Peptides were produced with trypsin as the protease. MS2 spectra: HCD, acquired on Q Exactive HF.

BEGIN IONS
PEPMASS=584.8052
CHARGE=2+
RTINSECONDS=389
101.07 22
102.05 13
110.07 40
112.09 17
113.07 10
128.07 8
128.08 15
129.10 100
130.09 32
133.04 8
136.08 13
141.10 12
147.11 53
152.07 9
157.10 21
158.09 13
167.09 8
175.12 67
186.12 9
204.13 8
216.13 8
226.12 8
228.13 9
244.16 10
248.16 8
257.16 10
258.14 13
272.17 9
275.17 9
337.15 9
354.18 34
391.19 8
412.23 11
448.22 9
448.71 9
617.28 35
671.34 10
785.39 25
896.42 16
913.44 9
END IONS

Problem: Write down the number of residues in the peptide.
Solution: A total of 11 residues.

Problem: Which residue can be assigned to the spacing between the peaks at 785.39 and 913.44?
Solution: The distance between the peaks is 128.05, which fits the residue mass of glutamine (Q), 128.06.

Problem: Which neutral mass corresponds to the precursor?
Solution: Evaluating 2 × (m/z − 1.00728) gives 1167.596 Da.

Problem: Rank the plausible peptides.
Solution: VGVQNGTTHQK [99%]

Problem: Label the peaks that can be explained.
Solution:
imm. Q	101.07
imm. H	110.07
a_2	129.10
y_1-NH3	130.09
y_1	147.11
b_2	157.10
internal VQ	228.13
y_2-H2O	257.16
y_2-NH3	258.14
y_2	275.17
y_3	412.23
y_8-H2O 2+	448.22
y_8-NH3 2+	448.71
y_6	671.34
y_7	785.39
y_8-NH3	896.42
y_8	913.44